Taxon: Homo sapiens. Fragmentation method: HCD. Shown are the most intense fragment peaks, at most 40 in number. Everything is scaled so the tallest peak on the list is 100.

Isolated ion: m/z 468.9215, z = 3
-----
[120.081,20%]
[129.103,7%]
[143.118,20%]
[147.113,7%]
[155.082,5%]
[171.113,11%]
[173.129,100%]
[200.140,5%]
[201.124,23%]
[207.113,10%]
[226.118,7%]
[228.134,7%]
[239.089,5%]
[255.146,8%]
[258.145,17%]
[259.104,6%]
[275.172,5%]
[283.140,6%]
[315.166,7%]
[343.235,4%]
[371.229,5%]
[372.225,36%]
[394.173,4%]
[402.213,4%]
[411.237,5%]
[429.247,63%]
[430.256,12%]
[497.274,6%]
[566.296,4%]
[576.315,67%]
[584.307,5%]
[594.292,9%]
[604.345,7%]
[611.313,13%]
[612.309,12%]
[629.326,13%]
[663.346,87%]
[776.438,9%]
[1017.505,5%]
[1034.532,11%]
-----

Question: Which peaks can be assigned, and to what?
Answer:
| m/z | ion |
|---|---|
| 147.11 | y1 |
| 275.17 | y3 |
| 372.23 | y4 |
| 429.25 | y5 |
| 576.32 | y6 |
| 663.35 | y7 |
| 776.44 | y8 |
| 1034.53 | y11 |
| 402.21 | y13³⁺ |
| 201.12 | b2 |
| 258.15 | b3 |
| 371.23 | b4 |
| 629.33 | b7 |
| 129.10 | y1-H2O |
| 200.14 | y2-H2O |
| 1017.51 | y11-NH3 |
| 497.27 | b6-H2O |
| 611.31 | b7-H2O |
| 173.13 | a2 |
| 343.24 | a4 |
| 143.12 | internal LG-CO |
| 155.08 | internal GP |
| 171.11 | internal LG |
| 226.12 | internal PGA |
| 228.13 | internal NL |
| 259.10 | internal GSN |
| 283.14 | internal GPGA |
| 315.17 | internal SNL |
| 120.08 | imm(F) |

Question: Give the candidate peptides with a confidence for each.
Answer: SLGLGSNLSFGPGAK 0.99